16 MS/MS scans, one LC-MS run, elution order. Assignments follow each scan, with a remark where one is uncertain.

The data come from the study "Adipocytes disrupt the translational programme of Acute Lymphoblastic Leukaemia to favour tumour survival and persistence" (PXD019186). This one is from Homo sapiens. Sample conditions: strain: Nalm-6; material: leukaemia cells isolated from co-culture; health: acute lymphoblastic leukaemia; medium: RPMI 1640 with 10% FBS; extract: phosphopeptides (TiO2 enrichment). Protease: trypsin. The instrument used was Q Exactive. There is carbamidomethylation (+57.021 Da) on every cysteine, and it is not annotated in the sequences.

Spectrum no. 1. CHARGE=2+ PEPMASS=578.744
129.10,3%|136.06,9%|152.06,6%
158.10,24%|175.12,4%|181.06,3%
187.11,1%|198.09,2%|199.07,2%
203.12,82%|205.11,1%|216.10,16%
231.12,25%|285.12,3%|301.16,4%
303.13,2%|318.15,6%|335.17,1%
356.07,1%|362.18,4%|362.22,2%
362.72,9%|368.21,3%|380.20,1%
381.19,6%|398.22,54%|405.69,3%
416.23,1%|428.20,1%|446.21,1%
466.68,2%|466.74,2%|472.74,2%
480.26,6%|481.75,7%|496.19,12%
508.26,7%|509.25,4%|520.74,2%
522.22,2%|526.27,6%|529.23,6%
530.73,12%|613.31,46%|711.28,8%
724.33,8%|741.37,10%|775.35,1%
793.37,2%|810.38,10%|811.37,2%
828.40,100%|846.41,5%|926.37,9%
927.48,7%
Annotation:
ion	m/z
y1 +R	175.12
y4 +PGS[Phospho]	496.19
y6 +SQ	711.28
y8 +SQ	926.37
b2 +MV	231.12
b3 +S	318.15
b4 +Q	446.21
y3-H3PO4	301.16
y4-H3PO4	398.22
y5-H3PO4	526.27
y6-H3PO4	613.31
y7-H3PO4	741.37
y8-H3PO4	828.40
b4-H2O	428.20
a2	203.12
internal VS	187.11
internal SQ-H2O	198.09
internal SQ	216.10
internal SQS-H2O	285.12
internal SQS	303.13
Best hit: MVSQSQPGS[Phospho]R - 99%

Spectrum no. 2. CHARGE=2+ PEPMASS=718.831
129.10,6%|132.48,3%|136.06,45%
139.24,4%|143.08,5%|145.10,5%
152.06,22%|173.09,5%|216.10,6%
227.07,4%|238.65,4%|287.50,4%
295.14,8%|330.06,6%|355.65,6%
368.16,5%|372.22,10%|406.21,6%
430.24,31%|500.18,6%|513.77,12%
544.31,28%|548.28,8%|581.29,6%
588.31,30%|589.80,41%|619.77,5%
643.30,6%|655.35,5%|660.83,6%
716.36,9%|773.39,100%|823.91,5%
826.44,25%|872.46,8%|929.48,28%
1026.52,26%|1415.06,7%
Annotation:
ion	m/z
y4	430.24
y6 +SA	588.31
y7 +Q	716.36
y8 +G	773.39
y9 +V	872.46
y10 +G	929.48
y11 +P	1026.52
y11++	513.77
b2 +AA	143.08
y12-H3PO4++	548.28
internal AT-CO	145.10
internal AT	173.09
internal QS	216.10
Best hit: AATS[Phospho]PGVGQSAPGTR - 95%

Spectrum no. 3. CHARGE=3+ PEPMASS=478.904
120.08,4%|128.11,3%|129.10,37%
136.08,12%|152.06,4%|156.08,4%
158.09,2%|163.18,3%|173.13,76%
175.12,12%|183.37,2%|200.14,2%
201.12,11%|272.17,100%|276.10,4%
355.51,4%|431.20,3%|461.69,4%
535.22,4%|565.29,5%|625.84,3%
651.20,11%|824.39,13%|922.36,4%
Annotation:
ion	m/z
y1 +R	175.12
y2 +P	272.17
y8	922.36
y8++	461.69
b2 +SI	201.12
y1-NH3	158.09
y8-H3PO4	824.39
a2	173.13
internal AK	200.14
internal PSSS[Phospho]PD	651.20
Best hit: SILAKPSSS[Phospho]PDPR - 65% / SILAKPSS[Phospho]SPDPR - 15% / SILAKPS[Phospho]SSPDPR - 10%

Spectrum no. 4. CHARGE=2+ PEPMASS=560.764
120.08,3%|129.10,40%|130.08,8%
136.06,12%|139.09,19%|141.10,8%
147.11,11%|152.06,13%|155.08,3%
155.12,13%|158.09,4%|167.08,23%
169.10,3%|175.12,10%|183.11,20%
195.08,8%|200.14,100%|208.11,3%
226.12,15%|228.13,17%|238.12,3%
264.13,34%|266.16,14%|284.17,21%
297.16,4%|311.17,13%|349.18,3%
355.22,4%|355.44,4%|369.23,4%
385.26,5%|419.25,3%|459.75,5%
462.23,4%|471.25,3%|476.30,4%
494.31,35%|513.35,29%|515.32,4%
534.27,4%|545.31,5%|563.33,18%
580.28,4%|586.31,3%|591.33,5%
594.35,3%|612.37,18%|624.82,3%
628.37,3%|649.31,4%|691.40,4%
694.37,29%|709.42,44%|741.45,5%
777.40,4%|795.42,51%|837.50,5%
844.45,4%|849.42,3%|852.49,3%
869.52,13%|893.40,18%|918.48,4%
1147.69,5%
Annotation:
ion	m/z
y1 +K	147.11
y2 +H	284.17
y4 +PL	494.31
y7 +TMS[Phospho]	893.40
b2 +NL	228.13
y1-H2O	129.10
y1-NH3	130.08
y2-H2O	266.16
y4-H2O	476.30
y5-H3PO4	563.33
y6-H3PO4	694.37
y7-H3PO4	795.42
b3-H2O	311.17
a2	200.14
Best hit: NLTMS[Phospho]PLHK - 99%

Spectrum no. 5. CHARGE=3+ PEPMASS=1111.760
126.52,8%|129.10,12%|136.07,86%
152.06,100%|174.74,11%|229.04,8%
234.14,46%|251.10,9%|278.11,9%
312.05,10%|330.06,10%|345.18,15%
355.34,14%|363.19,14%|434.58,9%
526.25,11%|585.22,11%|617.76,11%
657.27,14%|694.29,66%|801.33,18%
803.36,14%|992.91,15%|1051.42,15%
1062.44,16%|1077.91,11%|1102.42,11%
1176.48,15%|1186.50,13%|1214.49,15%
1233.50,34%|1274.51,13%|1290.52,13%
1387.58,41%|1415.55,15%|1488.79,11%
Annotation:
ion	m/z
y2 +SK	234.14
y3 +E	363.19
y4 +Y	526.25
y6 +YN	803.36
y9 +GSD	1062.44
y11 +GG	1176.48
y12 +G	1233.50
y13 +G	1290.52
y14 +P	1387.58
y14++	694.29
b6	657.27
b8 +GS	801.33
b10 +YS	1051.42
b11 +Y	1214.49
b13 +SN	1415.55
y1-H2O	129.10
y3-H2O	345.18
y10-NH3	1102.42
internal SY	251.10
internal YN	278.11
Best hit: GYNHGQGSYSYSNSYNS[Phospho]PGGGGGSDYNYESK - 50% / GYNHGQGSYSYSNS[Phospho]YNSPGGGGGSDYNYESK - 20% / GYNHGQGSYSYSNSY[Phospho]NSPGGGGGSDYNYESK - 15% / GYNHGQGSYSYS[Phospho]NSYNSPGGGGGSDYNYESK - 5%

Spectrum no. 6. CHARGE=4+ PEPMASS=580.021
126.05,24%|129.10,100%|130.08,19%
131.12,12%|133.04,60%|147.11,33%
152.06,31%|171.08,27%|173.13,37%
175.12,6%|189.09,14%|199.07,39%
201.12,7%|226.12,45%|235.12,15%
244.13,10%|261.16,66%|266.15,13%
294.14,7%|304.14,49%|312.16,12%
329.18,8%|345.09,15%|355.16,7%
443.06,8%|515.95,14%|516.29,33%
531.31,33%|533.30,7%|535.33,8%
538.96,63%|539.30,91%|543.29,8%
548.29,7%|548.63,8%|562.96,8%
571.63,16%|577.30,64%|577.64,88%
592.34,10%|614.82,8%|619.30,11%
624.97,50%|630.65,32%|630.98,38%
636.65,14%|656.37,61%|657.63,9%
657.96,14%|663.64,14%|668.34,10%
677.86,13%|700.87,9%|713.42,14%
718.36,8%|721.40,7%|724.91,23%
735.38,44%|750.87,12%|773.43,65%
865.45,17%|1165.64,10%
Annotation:
ion	m/z
y1 +K	147.11
y2 +N	261.16
y6	713.42
y10++	592.34
y11++ +Q	656.37
y12++ +H	724.91
y13++ +P	773.43
y13+++	515.95
y1-H2O	129.10
y1-NH3	130.08
y2-NH3	244.13
y15-H3PO4++	865.45
b2-H2O	199.07
b3-H2O	312.16
a2	189.09
imm. C(cam)	133.04
Best hit: ESLCDS[Phospho]PHQNLSRPLLENK - 80% / ES[Phospho]LCDSPHQNLSRPLLENK - 20%

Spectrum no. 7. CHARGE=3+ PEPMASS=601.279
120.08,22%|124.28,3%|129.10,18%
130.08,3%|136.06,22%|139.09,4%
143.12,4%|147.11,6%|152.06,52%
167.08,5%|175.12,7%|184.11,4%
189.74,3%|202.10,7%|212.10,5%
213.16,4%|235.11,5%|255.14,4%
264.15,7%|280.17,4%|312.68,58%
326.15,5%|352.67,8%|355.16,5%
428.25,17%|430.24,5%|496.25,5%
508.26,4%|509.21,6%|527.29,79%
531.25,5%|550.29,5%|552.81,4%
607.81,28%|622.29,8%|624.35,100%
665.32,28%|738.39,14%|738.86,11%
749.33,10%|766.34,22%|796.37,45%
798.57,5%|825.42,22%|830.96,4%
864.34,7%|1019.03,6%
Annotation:
ion	m/z
y1 +R	175.12
y4 +GTP	430.24
y5 +P	527.29
y5++	264.15
y6 +P	624.35
y6++	312.68
y7 +N	738.39
y8 +S	825.42
b8	864.34
y2-NH3	255.14
b5-H3PO4	509.21
b6-H3PO4	622.29
b8-H3PO4	766.34
internal PN-CO	184.11
internal PN	212.10
internal PNN	326.15
Best hit: NS[Phospho]PNNISGISNPPGTPR - 95%

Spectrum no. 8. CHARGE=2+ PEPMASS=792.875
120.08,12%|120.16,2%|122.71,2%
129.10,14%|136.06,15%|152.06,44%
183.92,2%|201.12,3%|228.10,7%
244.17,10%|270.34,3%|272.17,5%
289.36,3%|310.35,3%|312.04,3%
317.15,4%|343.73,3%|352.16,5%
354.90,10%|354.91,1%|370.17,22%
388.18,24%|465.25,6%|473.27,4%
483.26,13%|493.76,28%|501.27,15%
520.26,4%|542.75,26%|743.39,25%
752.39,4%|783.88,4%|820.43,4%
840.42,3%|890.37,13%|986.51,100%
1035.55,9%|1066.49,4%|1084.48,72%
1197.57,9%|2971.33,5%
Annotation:
ion	m/z
y2 +PK	244.17
y4 +EQ	501.27
b7	820.43
b9 +S[Phospho]P	1084.48
b9++	542.75
y1-H2O	129.10
y4-H2O	483.26
b9-H3PO4	986.51
b9-H2O	1066.49
b9-H3PO4++	493.76
parent-H2O++	783.88
Best hit: KTQPHEVS[Phospho]PEQPK - 65%

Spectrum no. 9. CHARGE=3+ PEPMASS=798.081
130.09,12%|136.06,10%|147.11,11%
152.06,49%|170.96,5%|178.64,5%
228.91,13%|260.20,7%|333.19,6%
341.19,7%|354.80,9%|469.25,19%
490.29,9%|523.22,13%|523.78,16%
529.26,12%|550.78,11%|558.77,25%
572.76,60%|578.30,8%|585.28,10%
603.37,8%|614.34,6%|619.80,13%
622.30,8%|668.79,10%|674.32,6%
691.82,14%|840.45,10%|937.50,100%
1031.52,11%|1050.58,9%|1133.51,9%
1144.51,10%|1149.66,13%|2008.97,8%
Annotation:
ion	m/z
y1 +K	147.11
y8	840.45
y9 +P	937.50
y9++	469.25
y10 +L	1050.58
y11 +V	1149.66
b3 +SPR	341.19
b10++	523.22
b11 +V	1144.51
b11++	572.76
b12++ +V	622.30
y1-NH3	130.09
b6-H3PO4	578.30
b11-H3PO4++	523.78
internal PSGSTV	529.26
Best hit: SPRPAS[Phospho]PASNVVVLPSGSTVYVK - 75% / SPRPASPAS[Phospho]NVVVLPSGSTVYVK - 10%

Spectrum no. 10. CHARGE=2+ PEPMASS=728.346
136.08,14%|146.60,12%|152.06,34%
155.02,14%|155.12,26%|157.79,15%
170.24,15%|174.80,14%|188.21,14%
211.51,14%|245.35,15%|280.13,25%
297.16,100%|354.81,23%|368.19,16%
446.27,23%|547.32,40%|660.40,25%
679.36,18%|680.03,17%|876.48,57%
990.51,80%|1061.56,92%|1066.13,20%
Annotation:
ion	m/z
y4	446.27
y5 +T	547.32
y6 +I	660.40
y8 +TD	876.48
y9 +N	990.51
y10 +A	1061.56
b3-H3PO4	297.16
b4-H3PO4	368.19
parent-H3PO4++	679.36
Best hit: S[Phospho]LNANTDITSLAR - 99%

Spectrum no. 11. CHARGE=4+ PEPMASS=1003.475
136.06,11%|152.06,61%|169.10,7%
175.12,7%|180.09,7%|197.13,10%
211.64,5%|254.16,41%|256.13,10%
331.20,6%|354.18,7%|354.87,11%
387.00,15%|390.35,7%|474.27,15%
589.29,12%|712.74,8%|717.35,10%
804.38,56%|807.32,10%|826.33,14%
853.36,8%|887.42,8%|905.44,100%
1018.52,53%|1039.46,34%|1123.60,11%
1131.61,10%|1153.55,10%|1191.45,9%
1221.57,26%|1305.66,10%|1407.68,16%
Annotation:
ion	m/z
y1 +R	175.12
y4 +AVE	474.27
y5 +D	589.29
y6 +Q	717.35
y7 +S	804.38
y8 +T	905.44
y9 +I	1018.52
y10 +L	1131.61
y12 +SS	1305.66
y22++	1153.55
b2 +RP	254.16
b9	1039.46
b13	1407.68
y8-H2O	887.42
b11-H2O	1221.57
internal PA	169.10
internal PV	197.13
internal SPA	256.13
Best hit: RPSFSST[Phospho]PVISPAPNSTPANSNTNSNSSLITSQDAVER - 40% / RPSFSS[Phospho]TPVISPAPNSTPANSNTNSNSSLITSQDAVER - 15% / RPS[Phospho]FSSTPVISPAPNSTPANSNTNSNSSLITSQDAVER - 15% / RPSFS[Phospho]STPVISPAPNSTPANSNTNSNSSLITSQDAVER - 15%

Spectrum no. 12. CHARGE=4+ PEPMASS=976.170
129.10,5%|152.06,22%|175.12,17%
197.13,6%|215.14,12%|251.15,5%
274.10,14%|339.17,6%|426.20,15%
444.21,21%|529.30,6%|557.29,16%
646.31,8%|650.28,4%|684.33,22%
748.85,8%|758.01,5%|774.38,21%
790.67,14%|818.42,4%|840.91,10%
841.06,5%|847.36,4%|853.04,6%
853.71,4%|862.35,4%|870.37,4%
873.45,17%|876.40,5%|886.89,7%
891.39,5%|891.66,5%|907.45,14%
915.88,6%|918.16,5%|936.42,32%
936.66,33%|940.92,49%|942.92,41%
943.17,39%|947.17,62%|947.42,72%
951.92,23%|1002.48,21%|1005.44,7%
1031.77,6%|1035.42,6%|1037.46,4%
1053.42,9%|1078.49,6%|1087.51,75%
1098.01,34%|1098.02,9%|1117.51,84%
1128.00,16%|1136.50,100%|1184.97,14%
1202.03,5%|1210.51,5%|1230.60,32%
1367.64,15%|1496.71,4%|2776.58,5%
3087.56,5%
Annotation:
ion	m/z
y1 +R	175.12
y5	646.31
y6 +Q	774.38
y7 +V	873.45
y8 +E	1002.48
y9 +D	1117.51
y10 +I	1230.60
y11 +H	1367.64
y11++	684.33
y12 +E	1496.71
y12++	748.85
y14++ +AI	840.91
y18++	1098.01
b4	444.21
b10	1053.42
b3-H2O	339.17
b4-H2O	426.20
b10-H2O	1035.42
a2	215.14
Best hit: ELNSNHDGADETS[Phospho]EKEQQEAIEHIDEVQNEIDR - 55% / ELNSNHDGADET[Phospho]SEKEQQEAIEHIDEVQNEIDR - 30%

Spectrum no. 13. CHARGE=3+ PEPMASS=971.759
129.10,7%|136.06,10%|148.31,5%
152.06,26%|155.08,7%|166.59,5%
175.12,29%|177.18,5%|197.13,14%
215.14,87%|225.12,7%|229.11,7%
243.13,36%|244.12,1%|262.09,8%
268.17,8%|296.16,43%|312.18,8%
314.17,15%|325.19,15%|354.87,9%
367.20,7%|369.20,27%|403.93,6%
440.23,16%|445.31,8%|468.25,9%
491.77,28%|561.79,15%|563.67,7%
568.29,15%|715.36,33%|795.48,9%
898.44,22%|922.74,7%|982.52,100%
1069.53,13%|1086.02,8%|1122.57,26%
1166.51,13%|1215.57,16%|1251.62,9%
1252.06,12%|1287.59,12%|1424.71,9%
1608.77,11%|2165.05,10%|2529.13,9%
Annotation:
ion	m/z
y1 +R	175.12
y2 +H	312.18
y3 +G	369.20
y4 +A	440.23
y5 +Q	568.29
y6 +F	715.36
y9 +PGL	982.52
y9++	491.77
b2 +EI	243.13
b3 +A	314.17
y11-H3PO4	1122.57
y11-H3PO4++	561.79
y15-H3PO4	1424.71
y18-H3PO4++	898.44
b2-H2O	225.12
b3-H2O	296.16
b4-H2O	367.20
b5-H2O	468.25
a2	215.14
internal PG	155.08
internal TC	262.09
internal PGL	268.17
Best hit: EIAATCSGTEWGQSSGAAS[Phospho]PGLFQAGHR - 90%

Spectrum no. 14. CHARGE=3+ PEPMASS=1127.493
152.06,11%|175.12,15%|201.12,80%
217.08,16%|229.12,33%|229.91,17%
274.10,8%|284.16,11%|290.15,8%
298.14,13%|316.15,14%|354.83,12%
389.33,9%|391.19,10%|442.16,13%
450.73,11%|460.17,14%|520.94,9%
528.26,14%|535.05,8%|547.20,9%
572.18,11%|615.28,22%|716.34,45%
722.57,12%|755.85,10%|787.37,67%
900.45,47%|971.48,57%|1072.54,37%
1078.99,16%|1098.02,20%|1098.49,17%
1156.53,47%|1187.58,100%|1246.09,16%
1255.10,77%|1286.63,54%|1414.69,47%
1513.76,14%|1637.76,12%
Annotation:
ion	m/z
y1 +R	175.12
y2 +D	290.15
y3 +T	391.19
y4 +H	528.26
y5 +S	615.28
y6 +T	716.34
y7 +A	787.37
y8 +L	900.45
y8++	450.73
y9 +A	971.48
y10 +T	1072.54
y11 +D	1187.58
y12 +V	1286.63
y13 +Q	1414.69
y14 +V	1513.76
b2 +DI	229.12
b3 +S	316.15
y21-H3PO4++	1156.53
b3-H2O	298.14
a2	201.12
internal SE	217.08
internal SEG	274.10
internal SPV	284.16
Best hit: DISEGGESPVVQS[Phospho]DEEEVQVDTALATSHTDR - 70% / DISEGGES[Phospho]PVVQSDEEEVQVDTALATSHTDR - 25%

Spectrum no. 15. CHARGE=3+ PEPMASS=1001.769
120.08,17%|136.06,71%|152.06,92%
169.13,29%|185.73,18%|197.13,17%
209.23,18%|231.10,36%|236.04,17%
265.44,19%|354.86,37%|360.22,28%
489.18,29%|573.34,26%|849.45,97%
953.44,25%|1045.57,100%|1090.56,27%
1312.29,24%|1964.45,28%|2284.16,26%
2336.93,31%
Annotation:
ion	m/z
y3 +NVK	360.22
y5 +NV	573.34
y7 +FE	849.45
y9 +PV	1045.57
b2 +TE	231.10
b4 +EE	489.18
internal PV-CO	169.13
internal PV	197.13
imm. F	120.08
Best hit: TEEEPVSGSSGSWDQS[Phospho]SQPVFENVNVK - 15% / TEEEPVSGSSGSWDQSS[Phospho]QPVFENVNVK - 15% / TEEEPVS[Phospho]GSSGSWDQSSQPVFENVNVK - 5% / TEEEPVSGSSGS[Phospho]WDQSSQPVFENVNVK - 5%

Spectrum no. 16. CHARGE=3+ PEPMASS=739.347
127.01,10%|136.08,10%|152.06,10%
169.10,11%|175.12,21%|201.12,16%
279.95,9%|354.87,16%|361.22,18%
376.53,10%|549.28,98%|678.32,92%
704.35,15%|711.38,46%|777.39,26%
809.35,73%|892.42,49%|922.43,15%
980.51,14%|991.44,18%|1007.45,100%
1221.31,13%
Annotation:
ion	m/z
y1 +R	175.12
y3 +SV	361.22
y5 +GM	549.28
y6 +E	678.32
y7 +V	777.39
y8 +D	892.42
y9 +D	1007.45
y13++	704.35
b7	809.35
b8 +L	922.43
b7-H3PO4	711.38
b9-H2O	991.44
internal LS	201.12
Best hit: VRAS[Phospho]LSDLSSLDDVEGMSVR - 60% / VRASLS[Phospho]DLSSLDDVEGMSVR - 25%